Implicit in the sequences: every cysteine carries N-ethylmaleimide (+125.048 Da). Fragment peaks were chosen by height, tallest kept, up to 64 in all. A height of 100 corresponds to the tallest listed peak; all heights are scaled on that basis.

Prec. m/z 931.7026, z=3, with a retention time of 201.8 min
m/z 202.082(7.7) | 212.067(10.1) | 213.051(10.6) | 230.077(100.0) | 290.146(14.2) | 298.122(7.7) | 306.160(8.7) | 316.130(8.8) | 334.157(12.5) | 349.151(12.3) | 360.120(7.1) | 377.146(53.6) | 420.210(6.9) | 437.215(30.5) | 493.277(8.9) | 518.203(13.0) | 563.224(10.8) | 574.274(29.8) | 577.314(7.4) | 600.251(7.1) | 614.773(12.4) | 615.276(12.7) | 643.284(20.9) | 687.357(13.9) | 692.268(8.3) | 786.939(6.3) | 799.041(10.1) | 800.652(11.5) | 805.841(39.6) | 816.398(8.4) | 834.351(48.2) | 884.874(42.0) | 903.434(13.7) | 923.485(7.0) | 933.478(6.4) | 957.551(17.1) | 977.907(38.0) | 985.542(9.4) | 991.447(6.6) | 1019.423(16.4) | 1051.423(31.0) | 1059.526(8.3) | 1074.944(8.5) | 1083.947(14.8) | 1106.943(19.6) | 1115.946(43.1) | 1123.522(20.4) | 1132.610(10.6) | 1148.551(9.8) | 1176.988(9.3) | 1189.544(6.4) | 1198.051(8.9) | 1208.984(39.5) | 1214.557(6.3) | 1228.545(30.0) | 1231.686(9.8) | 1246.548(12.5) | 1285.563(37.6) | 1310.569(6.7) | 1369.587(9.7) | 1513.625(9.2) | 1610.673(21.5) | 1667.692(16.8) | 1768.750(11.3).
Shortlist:
* DNFWEM(ox)GETGPCGPCSELHFDR	firm
Intensity explained: 78%; Backbone bonds with an ion: 17 of 21; Order not fixed by the main ion series: D1-N2, G7-E8, P14-C15, D21-R22
Fragment assignments: y(2) +DR at 290.146 | y(3) +F at 437.215 | y(4) +H at 574.274 | y(5) +L at 687.357 | y(6) +E at 816.398 | y(7) +S at 903.434 | y(9) +PC at 1228.545 | y(9)^2 at 614.773 | y(10) +G at 1285.563 | y(10)^2 at 643.284 | y(11) +C at 1513.625 | y(12) +P at 1610.673 | y(12)^2 at 805.841 | y(13) +G at 1667.692 | y(13)^2 at 834.351 | y(14) +T at 1768.750 | y(14)^2 at 884.874 | y(16)^2 +GE at 977.907 | y(17)^2 +M(ox) at 1051.423 | y(18)^2 +E at 1115.946 | y(19)^2 +W at 1208.984 | b(2) +DN at 230.077 | b(3) +F at 377.146 | b(4) +W at 563.224 | b(5) +E at 692.268 | y(17)-64^2 at 1019.423 | y(18)-64^2 at 1083.947 | y(18)-18^2 at 1106.943 | y(19)-64^2 at 1176.988 | b(2)-18 at 212.067 | b(2)-17 at 213.051 | b(3)-17 at 360.120 | a(2) at 202.082 | a(3) at 349.151 | int FW-28 at 306.160 | int WE at 316.130 | int FW at 334.157 | y(9)^2+i at 615.276

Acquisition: The sample analysed here came from Drosophila melanogaster. Conditions of this sample: strain: S2R+; material: cells; genotype: control knockdown (lacZ dsRNA). Proteolytic enzyme: trypsin. Tandem mass spectra were obtained on Q Exactive Plus by means of HCD fragmentation.